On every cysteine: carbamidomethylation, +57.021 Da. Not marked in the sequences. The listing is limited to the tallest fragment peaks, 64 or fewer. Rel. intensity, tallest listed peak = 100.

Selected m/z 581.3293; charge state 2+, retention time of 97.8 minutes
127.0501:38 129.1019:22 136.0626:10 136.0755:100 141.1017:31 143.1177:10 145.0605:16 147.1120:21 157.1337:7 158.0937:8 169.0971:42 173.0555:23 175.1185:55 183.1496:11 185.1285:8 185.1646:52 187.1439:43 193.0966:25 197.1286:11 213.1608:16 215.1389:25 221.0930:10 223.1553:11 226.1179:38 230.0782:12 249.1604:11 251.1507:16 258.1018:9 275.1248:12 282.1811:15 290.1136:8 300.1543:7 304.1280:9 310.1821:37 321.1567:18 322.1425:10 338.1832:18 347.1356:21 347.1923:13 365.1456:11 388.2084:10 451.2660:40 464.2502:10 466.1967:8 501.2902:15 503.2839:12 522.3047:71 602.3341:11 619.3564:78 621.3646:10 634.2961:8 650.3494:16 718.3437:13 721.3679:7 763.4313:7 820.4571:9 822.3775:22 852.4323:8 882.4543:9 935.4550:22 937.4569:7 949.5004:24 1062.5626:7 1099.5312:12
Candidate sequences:
1. VLEGLFGVAEK 90%
Calculated monoisotopic mass: 1160.6441 Da
Share of listed intensity explained: 15%
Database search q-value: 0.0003
Source protein: oligopeptidase A (prlC, Q1LP49)
Position in protein: 373-383
Species: Cupriavidus metallidurans
Order not shown by the fragments: G7-V8, A9-E10
Peak labels: 147.1120 [y1], 347.1923 [y3], 503.2839 [y5], 650.3494 [y6], 763.4313 [y7], 820.4571 [y8], 949.5004 [y9], 1062.5626 [y10], 213.1608 [b2], 129.1019 [y1-H2O], 185.1646 [a2]

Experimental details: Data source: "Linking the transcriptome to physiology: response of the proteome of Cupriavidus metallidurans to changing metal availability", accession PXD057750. organism=Cupriavidus metallidurans CH34. Recorded for this sample: medium: Tris-buffered mineral salt medium with sodium gluconate. For digestion, trypsin was used. The peptide ions were fragmented by HCD; the mass spectrometer was Orbitrap Exploris 480.